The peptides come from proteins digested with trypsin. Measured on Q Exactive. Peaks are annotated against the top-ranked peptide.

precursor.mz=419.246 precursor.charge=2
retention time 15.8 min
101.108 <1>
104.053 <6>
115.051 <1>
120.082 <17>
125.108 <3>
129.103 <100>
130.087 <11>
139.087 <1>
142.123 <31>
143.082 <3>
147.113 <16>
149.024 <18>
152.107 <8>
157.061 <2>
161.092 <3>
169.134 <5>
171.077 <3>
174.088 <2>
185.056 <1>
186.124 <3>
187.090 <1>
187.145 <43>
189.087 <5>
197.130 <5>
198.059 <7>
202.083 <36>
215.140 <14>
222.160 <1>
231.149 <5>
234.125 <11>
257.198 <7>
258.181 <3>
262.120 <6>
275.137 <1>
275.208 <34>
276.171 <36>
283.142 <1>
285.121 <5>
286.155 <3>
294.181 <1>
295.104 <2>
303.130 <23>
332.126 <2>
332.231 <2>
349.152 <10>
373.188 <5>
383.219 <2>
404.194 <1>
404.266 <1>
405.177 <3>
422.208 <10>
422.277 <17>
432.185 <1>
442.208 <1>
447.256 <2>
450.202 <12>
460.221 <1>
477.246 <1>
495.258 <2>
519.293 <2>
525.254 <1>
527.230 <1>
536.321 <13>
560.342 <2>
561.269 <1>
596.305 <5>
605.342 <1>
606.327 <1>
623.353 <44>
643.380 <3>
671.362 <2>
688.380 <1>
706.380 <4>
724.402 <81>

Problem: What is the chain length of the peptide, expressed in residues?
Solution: The peptide is 7 residues long.

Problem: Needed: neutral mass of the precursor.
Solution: 836.477 Da; that is (m/z − 1.00728) times 2.

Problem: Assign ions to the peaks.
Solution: 129.103 y1-H2O | 724.402 y6 | 623.353 y5 | 187.145 a2 | 202.083 int(SN) | 276.171 int(FK) | 275.208 y2 | 303.130 int(TSN) | 422.277 y3 | 120.082 immonium F | 147.113 y1 | 215.140 b2 | 536.321 y4 | 450.202 int(TSNF) | 130.087 y1-NH3 | 234.125 int(NF-CO) | 349.152 int(SNF) | 257.198 y2-H2O | 262.120 int(NF) | 189.087 int(TS) | 285.121 int(TSN-H2O) | 197.130 b2-H2O | 161.092 int(TS-CO) | 258.181 y2-NH3 | 171.077 int(TS-H2O) | 519.293 y4-NH3 | 174.088 int(SN-CO) | 477.246 int(SNFK) | 606.327 y5-NH3 | 404.266 y3-H2O | 101.108 immonium K | 605.342 y5-H2O

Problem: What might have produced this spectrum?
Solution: ITSNFKK, confident